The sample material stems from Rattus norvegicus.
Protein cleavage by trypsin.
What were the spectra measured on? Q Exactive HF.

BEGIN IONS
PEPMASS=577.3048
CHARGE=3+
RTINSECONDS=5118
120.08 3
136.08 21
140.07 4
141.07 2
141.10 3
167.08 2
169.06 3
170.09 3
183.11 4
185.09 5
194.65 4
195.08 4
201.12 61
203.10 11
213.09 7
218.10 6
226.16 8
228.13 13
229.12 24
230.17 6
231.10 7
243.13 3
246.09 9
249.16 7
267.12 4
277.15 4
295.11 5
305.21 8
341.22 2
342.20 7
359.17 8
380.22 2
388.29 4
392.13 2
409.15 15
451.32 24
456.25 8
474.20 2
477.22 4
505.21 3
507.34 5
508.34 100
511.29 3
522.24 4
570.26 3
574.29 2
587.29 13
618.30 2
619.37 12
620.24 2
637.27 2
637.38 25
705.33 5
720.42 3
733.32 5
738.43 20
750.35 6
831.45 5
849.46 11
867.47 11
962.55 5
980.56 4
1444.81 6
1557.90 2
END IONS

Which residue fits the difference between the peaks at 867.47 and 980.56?
The gap is 113.09, which matches leucine or isoleucine (L/I), residue mass 113.08.

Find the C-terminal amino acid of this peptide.
Lysine [K].

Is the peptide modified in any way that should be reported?
Yes, this peptide has a TMTpro tag on K12.

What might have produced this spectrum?
#1 DLLNMYIETEGK(+304.21) (99%)

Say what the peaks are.
136.08: imm Y
201.12: a2
203.10: internal ET-CO
213.09: internal ET-H2O
218.10: internal NM-CO
226.16: y1²⁺
228.13: internal LN
229.12: b2
231.10: internal ET
243.13: internal IE
246.09: internal NM
249.16: internal YI-CO
267.12: internal MY-CO
277.15: internal YI
295.11: internal MY
305.21: tag ion
341.22: internal LLN
342.20: b3
359.17: internal LNM
409.15: internal NMY
451.32: y1
456.25: b4
508.34: y2
522.24: internal LNMY
570.26: b5-NH3
587.29: b5
619.37: y3-H2O
637.38: y3
720.42: y4-H2O
733.32: b6-NH3
738.43: y4
750.35: b6
849.46: y5-H2O
867.47: y5
962.55: y6-H2O
980.56: y6

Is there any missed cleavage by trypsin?
None present.

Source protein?
Heat shock protein 105 kDa (Hsph1, Q66HA8), residues 610 to 621.